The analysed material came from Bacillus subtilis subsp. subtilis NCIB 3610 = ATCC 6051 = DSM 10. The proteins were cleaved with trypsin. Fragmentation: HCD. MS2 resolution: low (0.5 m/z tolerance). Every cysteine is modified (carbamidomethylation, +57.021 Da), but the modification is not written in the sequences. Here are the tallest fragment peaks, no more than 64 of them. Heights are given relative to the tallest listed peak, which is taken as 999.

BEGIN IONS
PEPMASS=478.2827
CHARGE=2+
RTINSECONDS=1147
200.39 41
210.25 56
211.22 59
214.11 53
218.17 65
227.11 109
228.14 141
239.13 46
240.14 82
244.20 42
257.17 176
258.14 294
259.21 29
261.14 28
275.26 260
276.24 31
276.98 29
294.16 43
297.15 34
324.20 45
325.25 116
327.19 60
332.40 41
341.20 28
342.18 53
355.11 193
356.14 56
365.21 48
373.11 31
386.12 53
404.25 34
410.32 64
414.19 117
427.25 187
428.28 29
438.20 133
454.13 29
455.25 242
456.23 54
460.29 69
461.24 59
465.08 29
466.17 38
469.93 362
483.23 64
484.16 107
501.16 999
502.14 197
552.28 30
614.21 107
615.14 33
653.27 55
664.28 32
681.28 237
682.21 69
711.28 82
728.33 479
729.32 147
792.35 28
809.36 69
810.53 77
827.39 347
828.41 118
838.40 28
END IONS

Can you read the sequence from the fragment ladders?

The neutral mass of the precursor (m/z 478.2827, 2+) is 954.551 Da.

From the C-terminus, the y series, with water plus one proton (19.018) as its origin:
y2 275.26: +256.24 = perhaps K/Q + K/Q
y3 404.25: +128.99 = E
y4 501.16: +96.91 = P
y5 614.21: +113.05 = L/I
y6 728.33: +114.12 = N
y7 827.39: +99.06 = V
The whole peptide (MH+) lies 128.17 above the last y ion, matching K/Q

From the N-terminus, the b series, with one proton (1.007) as its origin:
b2 228.14: +227.13 = a gap consistent with A + R, or K/Q + V, or L/I + N
b3 342.18: +114.04 = N
b4 455.25: +113.07 = L/I
b5 552.28: +97.03 = P
b6 681.28: +129.00 = E
Last b ion to whole peptide (MH+, less water): 256.27 = perhaps K/Q + K/Q

So far the sequence reads (K/Q)VNLPE<256.24>, with masses in place of the unread parts. Any L could be I.

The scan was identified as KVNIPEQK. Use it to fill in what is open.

- QK: calculated 256.154, observed 256.24
The whole peptide comes to 954.550 Da, against 954.551 measured.

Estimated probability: 99%
Matched peaks:
501.16	y(4)
728.33	y(6)
827.39	y(7)
258.14	y(2)-NH3
275.26	y(2)
455.25	b(4)
681.28	b(6)
502.14	y(4) iso1
427.25	a(4)
257.17	y(2)-H2O
729.32	y(6) iso1
228.14	b(2)
438.20	b(4)-NH3
828.41	y(7) iso1
414.19	y(7)++
325.25	b(3)-NH3
614.21	y(5)
484.16	y(4)-NH3
711.28	y(6)-NH3
682.21	b(6) iso1
483.23	y(4)-H2O
456.23	b(4) iso1
386.12	y(3)-H2O
342.18	b(3)
324.20	b(3)-H2O
404.25	y(3)
615.14	y(5) iso1
664.28	b(6)-NH3
552.28	b(5)
792.35	b(7)-NH3